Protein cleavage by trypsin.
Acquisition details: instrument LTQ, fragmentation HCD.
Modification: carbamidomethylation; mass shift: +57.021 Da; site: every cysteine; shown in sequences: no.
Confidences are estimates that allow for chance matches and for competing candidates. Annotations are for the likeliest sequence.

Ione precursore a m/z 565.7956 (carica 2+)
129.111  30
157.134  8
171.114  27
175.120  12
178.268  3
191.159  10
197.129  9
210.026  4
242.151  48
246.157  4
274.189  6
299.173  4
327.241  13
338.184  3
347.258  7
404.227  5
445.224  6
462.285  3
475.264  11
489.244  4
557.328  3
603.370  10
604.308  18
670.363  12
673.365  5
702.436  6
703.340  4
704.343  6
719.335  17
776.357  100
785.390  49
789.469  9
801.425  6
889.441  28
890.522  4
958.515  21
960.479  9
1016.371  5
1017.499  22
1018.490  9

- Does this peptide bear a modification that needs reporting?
  Nope.

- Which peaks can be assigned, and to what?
  y1 (175.120); y3 (404.227); y4 (475.264); y5 (604.308); y6 (719.335); y7 (776.357); y8 (889.441); y8 2+ (445.224); y9 (960.479); y10 (1017.499); b2 (171.114); b3 (242.151); internal GALG (299.173)

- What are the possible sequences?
  LGALGDEATQR, probability 0.99

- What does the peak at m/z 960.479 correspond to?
  m/z 960.479, ion y9, the last 9 residues (ALGDEATQR), charge 1+.